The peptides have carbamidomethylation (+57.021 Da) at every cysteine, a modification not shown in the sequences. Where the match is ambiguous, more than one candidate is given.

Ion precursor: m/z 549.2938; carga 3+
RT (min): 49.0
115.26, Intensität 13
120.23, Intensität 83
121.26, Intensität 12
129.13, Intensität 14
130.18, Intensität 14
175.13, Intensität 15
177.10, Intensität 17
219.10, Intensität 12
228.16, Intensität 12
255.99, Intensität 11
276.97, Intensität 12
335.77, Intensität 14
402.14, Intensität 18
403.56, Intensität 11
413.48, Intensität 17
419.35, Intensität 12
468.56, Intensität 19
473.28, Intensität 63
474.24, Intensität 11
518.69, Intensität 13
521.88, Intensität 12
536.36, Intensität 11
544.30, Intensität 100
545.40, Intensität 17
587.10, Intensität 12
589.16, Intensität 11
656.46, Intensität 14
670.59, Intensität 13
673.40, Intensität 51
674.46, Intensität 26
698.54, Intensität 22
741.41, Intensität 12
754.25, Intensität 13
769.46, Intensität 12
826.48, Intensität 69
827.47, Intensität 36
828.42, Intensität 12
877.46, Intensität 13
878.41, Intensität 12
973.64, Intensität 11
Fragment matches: imm. F (120.23) | y1+ (175.13) | a2+ (228.16) | y4+ (473.28) | y4+ iso1 (474.24) | y5+ (544.30) | y5+ iso1 (545.40) | y6+ (673.40) | y6+ iso1 (674.46) | b6+ (698.54) | b7+ (769.46) | b8+ (826.48) | b8+ iso1 (827.47) | y8+ (877.46) | b9+ (973.64)
What it could be:
- VREIEAAGFEAANLR, near certain
Theoretical neutral mass: 1644.8584 Da; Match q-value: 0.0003; Observed mass: 1644.860 Da

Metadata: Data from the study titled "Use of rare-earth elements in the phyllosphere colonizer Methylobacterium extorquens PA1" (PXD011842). This sample is of Methylorubrum extorquens PA1 origin. For digestion, trypsin was used. Spectra were acquired by HCD fragmentation; the instrument was Orbitrap Fusion. Fragment tolerance: 0.5 m/z.